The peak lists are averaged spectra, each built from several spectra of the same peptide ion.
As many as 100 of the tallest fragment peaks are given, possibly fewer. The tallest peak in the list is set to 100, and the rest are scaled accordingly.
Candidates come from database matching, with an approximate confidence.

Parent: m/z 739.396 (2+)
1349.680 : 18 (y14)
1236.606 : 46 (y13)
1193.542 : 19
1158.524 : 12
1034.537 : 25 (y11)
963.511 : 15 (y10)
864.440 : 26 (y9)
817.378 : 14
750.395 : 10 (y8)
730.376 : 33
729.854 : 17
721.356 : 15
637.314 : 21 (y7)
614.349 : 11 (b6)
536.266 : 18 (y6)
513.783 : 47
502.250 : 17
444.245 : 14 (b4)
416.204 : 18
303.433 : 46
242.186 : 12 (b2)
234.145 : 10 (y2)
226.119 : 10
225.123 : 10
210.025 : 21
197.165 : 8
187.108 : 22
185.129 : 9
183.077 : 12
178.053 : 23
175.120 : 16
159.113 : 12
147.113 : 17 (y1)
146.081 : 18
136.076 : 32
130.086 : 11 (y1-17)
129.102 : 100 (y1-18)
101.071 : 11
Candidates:
- KLSDAVNLTGGTSSK, high
Calculated monoisotopic mass: 1476.7784 Da
Explained intensity: 44%
Bond coverage: 10 of 14
Organism: Escherichia coli

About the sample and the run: This one is from Escherichia coli. The experiment used HCD for fragmentation.